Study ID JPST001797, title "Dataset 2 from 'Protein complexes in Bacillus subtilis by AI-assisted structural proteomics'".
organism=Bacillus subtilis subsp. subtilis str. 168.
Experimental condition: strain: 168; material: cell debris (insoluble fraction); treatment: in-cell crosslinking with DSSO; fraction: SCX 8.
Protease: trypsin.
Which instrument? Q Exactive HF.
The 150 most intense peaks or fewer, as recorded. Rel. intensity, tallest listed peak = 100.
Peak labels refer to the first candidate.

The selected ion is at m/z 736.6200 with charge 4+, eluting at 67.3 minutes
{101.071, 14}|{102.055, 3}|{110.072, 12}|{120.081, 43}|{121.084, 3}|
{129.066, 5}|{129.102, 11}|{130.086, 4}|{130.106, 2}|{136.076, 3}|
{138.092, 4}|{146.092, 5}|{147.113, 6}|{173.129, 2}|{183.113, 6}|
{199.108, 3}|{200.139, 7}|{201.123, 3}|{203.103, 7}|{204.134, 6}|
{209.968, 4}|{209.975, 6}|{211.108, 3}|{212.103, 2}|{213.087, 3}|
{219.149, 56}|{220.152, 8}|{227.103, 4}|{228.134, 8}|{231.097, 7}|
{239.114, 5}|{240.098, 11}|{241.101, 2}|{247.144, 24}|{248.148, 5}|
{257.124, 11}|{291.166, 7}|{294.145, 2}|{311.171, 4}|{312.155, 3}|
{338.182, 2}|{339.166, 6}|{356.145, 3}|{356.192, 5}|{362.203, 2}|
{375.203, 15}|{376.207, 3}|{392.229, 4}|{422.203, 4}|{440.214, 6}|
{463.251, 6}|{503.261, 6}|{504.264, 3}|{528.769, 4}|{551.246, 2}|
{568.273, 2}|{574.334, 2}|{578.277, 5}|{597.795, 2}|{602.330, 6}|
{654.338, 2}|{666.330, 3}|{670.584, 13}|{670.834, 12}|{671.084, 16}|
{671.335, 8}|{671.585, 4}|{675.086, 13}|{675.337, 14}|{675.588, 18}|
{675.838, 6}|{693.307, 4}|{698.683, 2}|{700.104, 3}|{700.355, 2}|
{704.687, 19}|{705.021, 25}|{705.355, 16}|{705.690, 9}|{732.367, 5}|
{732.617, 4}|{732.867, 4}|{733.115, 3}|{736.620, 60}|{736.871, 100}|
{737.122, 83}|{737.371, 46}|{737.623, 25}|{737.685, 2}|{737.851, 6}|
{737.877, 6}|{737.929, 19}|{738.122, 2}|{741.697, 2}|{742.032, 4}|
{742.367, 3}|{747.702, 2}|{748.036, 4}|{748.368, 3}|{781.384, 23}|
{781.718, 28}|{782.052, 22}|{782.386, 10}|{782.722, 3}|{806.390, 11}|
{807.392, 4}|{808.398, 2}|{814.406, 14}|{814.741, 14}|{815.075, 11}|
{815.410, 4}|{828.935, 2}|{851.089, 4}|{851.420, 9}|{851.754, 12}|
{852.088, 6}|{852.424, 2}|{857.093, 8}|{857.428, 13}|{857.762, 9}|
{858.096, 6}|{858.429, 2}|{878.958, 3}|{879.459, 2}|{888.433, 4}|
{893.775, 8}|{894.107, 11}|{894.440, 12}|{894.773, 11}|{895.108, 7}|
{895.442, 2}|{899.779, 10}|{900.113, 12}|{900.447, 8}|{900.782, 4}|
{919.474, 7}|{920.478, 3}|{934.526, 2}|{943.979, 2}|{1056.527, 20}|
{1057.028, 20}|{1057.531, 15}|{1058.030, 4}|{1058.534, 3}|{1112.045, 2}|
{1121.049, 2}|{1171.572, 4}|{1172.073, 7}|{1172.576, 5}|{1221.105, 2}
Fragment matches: 101.071 immonium Q; 102.055 immonium E; 110.072 immonium H; 120.081 immonium F; 121.084 immonium F iso1; 129.102 y1-H2O; 130.086 y1-NH3; 130.106 y1-H2O iso1; 147.113 y1; 173.129 int VT-CO; 183.113 int VT-H2O; 199.108 int EP-CO; 200.139 int VQ-CO; 201.123 int VT; 203.103 int TE-CO; 204.134 y2; 213.087 int TE-H2O; 219.149 a2; 220.152 a2 iso1; 227.103 int EP; 228.134 int VQ; 231.097 int TE; 247.144 b2; 248.148 b2 iso1; 257.124 int QQ; 291.166 y3; 356.145 int EPE; 356.192 int VQQ; 362.203 y4; 375.203 b3; 376.207 b3 iso1; 463.251 y5; 503.261 b4; 504.264 b4 iso1; 528.769 y10²⁺; 574.334 a5; 578.277 y6; 602.330 b5; 675.086 y24⁴⁺; 675.337 y24⁴⁺ iso1; 675.588 y24⁴⁺ iso2; 675.838 y24⁴⁺ iso3; 693.307 y7; 704.687 y19³⁺; 705.021 y19³⁺ iso1; 705.355 y19³⁺ iso2; 705.690 y19³⁺ iso3; 732.367 precursor-NH3⁴⁺; 732.617 precursor-NH3⁴⁺ iso1; 732.867 precursor-NH3⁴⁺ iso2; 733.115 precursor-NH3⁴⁺ iso3; 736.620 precursor⁴⁺; 736.871 precursor⁴⁺ iso1; 737.122 precursor⁴⁺ iso2; 737.371 precursor⁴⁺ iso3; 747.702 y20³⁺; 748.036 y20³⁺ iso1; 748.368 y20³⁺ iso2; 781.384 y21³⁺; 781.718 y21³⁺ iso1; 782.052 y21³⁺ iso2; 782.386 y21³⁺ iso3; 806.390 y8; 807.392 y8 iso1; 808.398 y8 iso2; 814.406 y22³⁺; 814.741 y22³⁺ iso1; 815.075 y22³⁺ iso2; 815.410 y22³⁺ iso3; 857.093 y23³⁺; 857.428 y23³⁺ iso1; 857.762 y23³⁺ iso2; 858.096 y23³⁺ iso3; 878.958 y16²⁺; 879.459 y16²⁺ iso1; 899.779 y24³⁺; 900.113 y24³⁺ iso1; 900.447 y24³⁺ iso2; 900.782 y24³⁺ iso3; 919.474 y9; 920.478 y9 iso1; 1056.527 y10; 1057.531 y10 iso1; 1058.534 y10 iso2; 1112.045 y20-H2O²⁺; 1121.049 y20²⁺; 1171.572 y21²⁺; 1172.073 y21²⁺ iso1; 1172.576 y21²⁺ iso2; 1221.105 y22²⁺
Possible peptides:
1) FVQQVTEPEETKETLQHLLDDTASGK (confidence 99%)
Molecular formula: C127H203N33O47 | Calculated monoisotopic mass: 2942.4509 Da | Matched intensity: 75% | Protein: Methionine import ATP-binding protein MetN (metN, O32169) | Organism: Bacillus subtilis | Precursor neutral mass: 2942.451 Da | Order taken from the database: F1-V2, P8-E10, T11-Q16